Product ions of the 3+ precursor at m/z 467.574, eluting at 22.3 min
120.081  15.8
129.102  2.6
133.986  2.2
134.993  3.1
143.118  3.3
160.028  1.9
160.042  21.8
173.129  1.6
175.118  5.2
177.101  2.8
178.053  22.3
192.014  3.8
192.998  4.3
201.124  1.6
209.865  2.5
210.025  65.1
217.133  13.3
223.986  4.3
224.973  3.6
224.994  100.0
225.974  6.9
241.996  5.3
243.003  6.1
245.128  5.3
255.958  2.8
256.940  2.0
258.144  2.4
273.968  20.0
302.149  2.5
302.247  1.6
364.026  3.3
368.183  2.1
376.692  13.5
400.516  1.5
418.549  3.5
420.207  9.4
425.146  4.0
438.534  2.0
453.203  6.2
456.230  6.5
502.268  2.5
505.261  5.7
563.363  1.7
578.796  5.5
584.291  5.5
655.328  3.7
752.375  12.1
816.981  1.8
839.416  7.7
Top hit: FPFGISPAQSH[Carbamidomethyl]R (confidence 75%)
Assignments: y1+ 175.118, y3+ 456.230, y4+ 584.291, y5+ 655.328, y6+ 752.375, y6++ 376.692, y7+ 839.416, y7++ 420.207, y9++ 505.261, y10++ 578.796, y11+++ 418.549, b2+ 245.128, y6-NH3++ 368.183, a2+ 217.133, internal-GIS 258.144, internal-PFG 302.149, internal-PFGIS 502.268, imm. F 120.081

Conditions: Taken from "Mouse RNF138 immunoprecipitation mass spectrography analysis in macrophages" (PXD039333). The digesting enzyme was trypsin. Mass spectrometer: Q Exactive HF. Fragmentation method: HCD.